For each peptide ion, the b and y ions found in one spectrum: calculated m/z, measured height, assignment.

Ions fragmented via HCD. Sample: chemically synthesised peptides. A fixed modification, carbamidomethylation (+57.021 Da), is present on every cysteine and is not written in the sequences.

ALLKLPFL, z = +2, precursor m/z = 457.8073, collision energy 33
peak 132.102 I=43 <y1>
peak 185.128 I=32 <b2>
peak 279.170 I=20 <y2>
peak 298.213 I=8 <b3>
peak 318.726 I=4 <b6^2>
peak 376.223 I=100 <y3>
peak 426.307 I=11 <b4>
peak 489.307 I=26 <y4>
peak 539.392 I=43 <b5>
peak 617.402 I=15 <y5>
peak 636.444 I=15 <b6>
peak 730.486 I=26 <y6>
peak 783.513 I=12 <b7>

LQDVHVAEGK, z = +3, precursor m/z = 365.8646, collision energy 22
peak 147.113 I=4 <y1>
peak 204.134 I=34 <y2>
peak 242.150 I=15 <b2>
peak 297.156 I=11 <b5^2>
peak 320.674 I=32 <y6^2>
peak 333.177 I=4 <y3>
peak 346.690 I=2 <b6^2>
peak 357.177 I=9 <b3>
peak 370.208 I=30 <y7^2>
peak 404.214 I=26 <y4>
peak 427.722 I=100 <y8^2>
peak 491.751 I=77 <y9^2>
peak 503.282 I=26 <y5>
peak 593.304 I=4 <b5>
peak 640.341 I=13 <y6>
peak 739.410 I=4 <y7>

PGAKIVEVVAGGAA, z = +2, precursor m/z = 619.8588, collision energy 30
peak 155.081 I=14 <b2>
peak 161.092 I=60 <y2>
peak 218.114 I=21 <y3>
peak 226.119 I=17 <b3>
peak 275.135 I=35 <y4>
peak 346.172 I=49 <y5>
peak 354.214 I=19 <b4>
peak 397.742 I=31 <b8^2>
peak 445.241 I=16 <y6>
peak 447.276 I=33 <b9^2>
peak 467.298 I=24 <b5>
peak 482.795 I=12 <b10^2>
peak 511.306 I=25 <b11^2>
peak 539.816 I=33 <b12^2>
peak 566.366 I=33 <b6>
peak 575.335 I=15 <b13^2>
peak 695.409 I=36 <b7>
peak 794.477 I=100 <b8>
peak 893.545 I=76 <b9>
peak 964.583 I=46 <b10>
peak 1021.604 I=12 <b11>
peak 1078.625 I=33 <b12>

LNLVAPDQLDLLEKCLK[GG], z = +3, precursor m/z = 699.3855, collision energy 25
peak 228.134 I=77 <b2>
peak 261.156 I=25 <y1>
peak 341.218 I=43 <b3>
peak 374.240 I=4 <y2>
peak 440.287 I=12 <b4>
peak 452.750 I=1 <y6^2>
peak 509.292 I=1 <y7^2>
peak 511.324 I=7 <b5>
peak 534.270 I=5 <y3>
peak 662.365 I=8 <y4>
peak 687.376 I=2 <y10^2>
peak 744.890 I=1 <y11^2>
peak 791.408 I=11 <y5>
peak 793.416 I=80 <y12^2>
peak 828.935 I=100 <y13^2>
peak 851.462 I=1 <b8>
peak 878.469 I=45 <y14^2>
peak 904.492 I=8 <y6>
peak 935.011 I=28 <y15^2>
peak 992.033 I=6 <y16^2>
peak 1017.576 I=4 <y7>
peak 1079.573 I=2 <b10>
peak 1132.603 I=5 <y8>
peak 1245.687 I=2 <y9>
peak 1585.825 I=1 <y12>

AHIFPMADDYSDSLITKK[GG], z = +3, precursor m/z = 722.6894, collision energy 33
peak 209.103 I=72 <b2>
peak 261.156 I=49 <y1>
peak 283.658 I=6 <b5^2>
peak 322.187 I=83 <b3>
peak 384.697 I=7 <b7^2>
peak 389.251 I=65 <y2>
peak 442.210 I=2 <b8^2>
peak 469.256 I=68 <b4>
peak 490.298 I=100 <y3>
peak 499.724 I=6 <b9^2>
peak 566.309 I=13 <b5>
peak 581.255 I=2 <b10^2>
peak 603.382 I=80 <y4>
peak 697.349 I=38 <b6>
peak 716.466 I=25 <y5>
peak 768.386 I=19 <b7>
peak 803.499 I=26 <y6>
peak 849.406 I=7 <y14^2>
peak 883.413 I=15 <b8>
peak 918.525 I=27 <y7>
peak 922.940 I=3 <y15^2>
peak 998.440 I=80 <b9>
peak 1005.557 I=36 <y8>
peak 1161.503 I=12 <b10>
peak 1168.621 I=5 <y9>
peak 1283.648 I=2 <y10>
peak 1363.562 I=4 <b12>
peak 1398.675 I=3 <y11>
peak 1450.594 I=5 <b13>
peak 1469.712 I=2 <y12>

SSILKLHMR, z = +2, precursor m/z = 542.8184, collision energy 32
peak 175.071 I=12 <b2>
peak 175.119 I=30 <y1>
peak 288.155 I=37 <b3>
peak 306.159 I=16 <y2>
peak 342.702 I=14 <y5^2>
peak 399.244 I=40 <y6^2>
peak 401.239 I=9 <b4>
peak 443.218 I=42 <y3>
peak 455.786 I=26 <y7^2>
peak 499.302 I=16 <y8^2>
peak 556.302 I=91 <y4>
peak 642.419 I=9 <b6>
peak 684.397 I=100 <y5>
peak 797.481 I=79 <y6>
peak 910.565 I=14 <y7>